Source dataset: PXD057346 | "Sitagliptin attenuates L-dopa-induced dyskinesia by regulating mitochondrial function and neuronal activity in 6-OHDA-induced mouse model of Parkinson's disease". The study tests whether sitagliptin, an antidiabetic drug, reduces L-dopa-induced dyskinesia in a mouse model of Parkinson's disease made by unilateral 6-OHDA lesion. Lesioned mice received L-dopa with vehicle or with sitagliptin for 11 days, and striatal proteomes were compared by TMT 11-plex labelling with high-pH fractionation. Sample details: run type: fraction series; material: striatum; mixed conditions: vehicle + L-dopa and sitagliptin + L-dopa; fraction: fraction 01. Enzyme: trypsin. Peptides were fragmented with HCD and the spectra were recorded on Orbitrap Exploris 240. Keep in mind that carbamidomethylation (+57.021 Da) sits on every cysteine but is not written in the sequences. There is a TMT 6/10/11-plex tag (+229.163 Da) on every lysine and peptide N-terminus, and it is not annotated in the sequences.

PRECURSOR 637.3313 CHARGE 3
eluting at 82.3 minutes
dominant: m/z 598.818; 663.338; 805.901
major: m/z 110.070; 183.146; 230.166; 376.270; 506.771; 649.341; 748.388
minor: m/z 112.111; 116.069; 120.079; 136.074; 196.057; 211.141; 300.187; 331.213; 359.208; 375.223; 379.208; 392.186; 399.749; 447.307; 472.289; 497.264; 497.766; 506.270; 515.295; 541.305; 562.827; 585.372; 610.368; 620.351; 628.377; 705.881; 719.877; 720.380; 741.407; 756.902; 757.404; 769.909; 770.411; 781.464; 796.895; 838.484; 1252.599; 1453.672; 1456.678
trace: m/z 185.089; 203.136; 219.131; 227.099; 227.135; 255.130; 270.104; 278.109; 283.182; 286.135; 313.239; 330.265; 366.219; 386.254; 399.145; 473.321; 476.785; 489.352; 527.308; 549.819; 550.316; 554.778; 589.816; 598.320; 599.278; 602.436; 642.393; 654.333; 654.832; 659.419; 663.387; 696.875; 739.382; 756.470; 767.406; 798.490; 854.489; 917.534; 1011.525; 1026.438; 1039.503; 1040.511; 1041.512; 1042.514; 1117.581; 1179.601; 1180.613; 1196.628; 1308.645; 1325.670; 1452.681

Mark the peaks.
203.136: y2 +LA | 300.187: y3 +P | 359.208: b1 +E | 472.289: b2 +L | 585.372: b3 +L | 642.393: b4 +G | 798.490: b5 +R | 399.749: b5++ | 476.785: b7++ +GP | 541.305: b8++ +E | 1196.628: b9 +D | 598.818: b9++ | 1325.670: b10 +E | 663.338: b10++ | 719.877: b11++ +I | 748.388: b12++ +G | 805.901: b13++ +D | 781.464: b5-NH3 | 838.484: b6-NH3 | 1179.601: b9-NH3 | 589.816: b9-H2O++ | 1308.645: b10-NH3 | 654.333: b10-H2O++ | 739.382: b12-H2O++ | 796.895: b13-H2O++ | 331.213: a1 | 183.146: int PL-CO | 211.141: int PL | 227.099: int PE | 270.104: int GDP | 286.135: int IGD | 399.145: int GPED | 230.166: cleaved tag | 654.832: b10-H2O++ iso1 | 720.380: b11++ iso1 | 1180.613: b9-NH3 iso1

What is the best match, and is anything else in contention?
1) ELLGRGPEDEIGDPLA 99%